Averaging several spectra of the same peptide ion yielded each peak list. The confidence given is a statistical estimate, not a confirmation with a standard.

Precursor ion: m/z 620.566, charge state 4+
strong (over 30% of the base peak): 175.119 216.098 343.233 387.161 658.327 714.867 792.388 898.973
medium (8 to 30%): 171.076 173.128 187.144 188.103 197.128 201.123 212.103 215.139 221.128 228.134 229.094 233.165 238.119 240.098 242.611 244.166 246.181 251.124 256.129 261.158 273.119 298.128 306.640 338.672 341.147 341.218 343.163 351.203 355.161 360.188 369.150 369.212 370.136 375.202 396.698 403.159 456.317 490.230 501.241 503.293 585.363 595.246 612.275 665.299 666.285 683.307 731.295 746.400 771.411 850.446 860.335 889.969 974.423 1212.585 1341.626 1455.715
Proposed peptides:
1. NTGNPQAPGTLIGASRDEDELPVK [99%]
Modified residues: none; Calculated mass: 2478.2350 Da; Bonds covered: 13 of 23; Protein match: Bifunctional aspartokinase/homoserine dehydrogenase 1 (thrA, P00561); Organism: Escherichia coli
Matched peaks: 246.181 y2; 343.233 y3; 456.317 y4; 585.363 y5; 658.327 y12^2; 714.867 y13^2; 771.411 y14^2; 850.446 y16^2; 898.973 y17^2; 216.098 b2; 273.119 b3; 387.161 b4; 612.275 b6; 683.307 b7; 889.969 y17-H2O^2; 369.150 b4-H2O; 370.136 b4-NH3; 595.246 b6-NH3; 665.299 b7-H2O; 666.285 b7-NH3; 188.103 a2; 187.144 int. TL-CO; 197.128 int. PV; 212.103 int. NP; 215.139 int. TL; 238.119 int. PGT-H2O; 256.129 int. PGT; 369.212 int. PGTL

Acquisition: The sample material stems from Escherichia coli. Tandem mass spectra were obtained by HCD.